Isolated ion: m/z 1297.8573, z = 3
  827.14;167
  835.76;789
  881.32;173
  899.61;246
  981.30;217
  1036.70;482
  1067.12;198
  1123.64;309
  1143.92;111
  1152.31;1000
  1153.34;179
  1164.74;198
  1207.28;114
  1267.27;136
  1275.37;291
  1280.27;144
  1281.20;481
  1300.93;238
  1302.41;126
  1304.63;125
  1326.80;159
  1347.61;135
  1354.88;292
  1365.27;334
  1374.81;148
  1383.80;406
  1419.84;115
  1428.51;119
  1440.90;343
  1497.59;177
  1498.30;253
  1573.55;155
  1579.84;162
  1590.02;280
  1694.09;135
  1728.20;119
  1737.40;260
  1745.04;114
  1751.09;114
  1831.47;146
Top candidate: unassigned
Observed mass: 3890.550 Da

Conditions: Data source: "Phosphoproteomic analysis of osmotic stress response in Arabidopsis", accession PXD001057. Sample source (organism): Arabidopsis thaliana. Recorded for this sample: strain: Columbia-0; genotype: wild type; time: 10 d growth, 5 min treatment; medium: modified Murashige and Skoog liquid medium with 1% sucrose; extract: soluble fraction, phosphopeptides enriched by TiO2; fraction: SCX fraction 7. The peptides were measured on LTQ Orbitrap. Low-resolution MS/MS; allow 0.5 m/z on fragment masses.